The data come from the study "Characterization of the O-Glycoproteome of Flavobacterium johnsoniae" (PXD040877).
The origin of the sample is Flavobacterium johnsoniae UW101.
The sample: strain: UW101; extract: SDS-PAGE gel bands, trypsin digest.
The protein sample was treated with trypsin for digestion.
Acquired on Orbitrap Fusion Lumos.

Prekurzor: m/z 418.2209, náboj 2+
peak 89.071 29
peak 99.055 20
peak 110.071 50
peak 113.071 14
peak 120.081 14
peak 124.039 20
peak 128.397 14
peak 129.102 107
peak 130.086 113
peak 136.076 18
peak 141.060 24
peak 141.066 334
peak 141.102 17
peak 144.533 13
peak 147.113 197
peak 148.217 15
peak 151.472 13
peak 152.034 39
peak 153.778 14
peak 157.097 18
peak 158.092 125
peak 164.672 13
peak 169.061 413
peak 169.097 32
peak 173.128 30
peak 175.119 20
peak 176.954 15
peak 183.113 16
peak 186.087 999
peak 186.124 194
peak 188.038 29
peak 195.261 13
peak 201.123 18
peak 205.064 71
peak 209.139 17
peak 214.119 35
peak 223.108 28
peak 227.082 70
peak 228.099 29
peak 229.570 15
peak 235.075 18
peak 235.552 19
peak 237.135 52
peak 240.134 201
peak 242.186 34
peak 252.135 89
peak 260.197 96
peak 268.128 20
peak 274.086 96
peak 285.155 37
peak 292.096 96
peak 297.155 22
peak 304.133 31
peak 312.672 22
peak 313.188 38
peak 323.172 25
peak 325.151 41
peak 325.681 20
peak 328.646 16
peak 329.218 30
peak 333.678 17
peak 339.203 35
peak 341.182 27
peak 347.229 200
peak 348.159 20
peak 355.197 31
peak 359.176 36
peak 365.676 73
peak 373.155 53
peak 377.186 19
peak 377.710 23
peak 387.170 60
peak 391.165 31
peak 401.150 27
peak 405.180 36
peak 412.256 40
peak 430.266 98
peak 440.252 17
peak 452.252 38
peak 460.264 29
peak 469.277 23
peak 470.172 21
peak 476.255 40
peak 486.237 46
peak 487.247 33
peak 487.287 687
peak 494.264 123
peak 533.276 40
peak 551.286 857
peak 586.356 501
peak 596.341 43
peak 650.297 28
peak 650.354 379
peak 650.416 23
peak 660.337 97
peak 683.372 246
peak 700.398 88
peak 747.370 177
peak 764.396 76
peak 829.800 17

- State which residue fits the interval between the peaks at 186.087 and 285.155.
  Gap 99.068: valine (V), residue mass 99.068.

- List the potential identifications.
  ANVGM(+15.99)SIK
P(correct): 0.99
Alternative assignments: none close

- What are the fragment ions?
  129.102 = y1-H2O; 130.086 = y1-NH3; 147.113 = y1; 157.097 = internal VG; 158.092 = a2; 169.061 = b2-NH3; 173.128 = internal SI-CO; 183.113 = internal SI-H2O; 186.087 = b2; 186.124 = internal NV-CO; 201.123 = internal SI; 205.064 = internal GM(+15.99); 214.119 = internal NV; 235.075 = internal M(+15.99)S; 242.186 = y2-H2O; 260.197 = y2; 268.128 = b3-NH3; 274.086 = internal GM(+15.99)S-H2O; 285.155 = b3; 292.096 = internal GM(+15.99)S; 304.133 = internal VGM(+15.99); 325.151 = b4-NH3; 325.681 = y6++; 329.218 = y3-H2O; 347.229 = y3; 348.159 = internal M(+15.99)SI; 391.165 = internal VGM(+15.99)S; 405.180 = internal GM(+15.99)SI; 430.266 = y4-CH4SO; 476.255 = y4-H2O; 487.287 = y5-CH4SO; 494.264 = y4; 533.276 = y5-H2O; 551.286 = y5; 586.356 = y6-CH4SO; 650.354 = y6; 700.398 = y7-CH4SO; 747.370 = y7-NH3; 764.396 = y7

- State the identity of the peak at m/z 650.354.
  The ion y6 accounts for m/z 650.354: the last 6 residues (VGMSIK), charge 1+.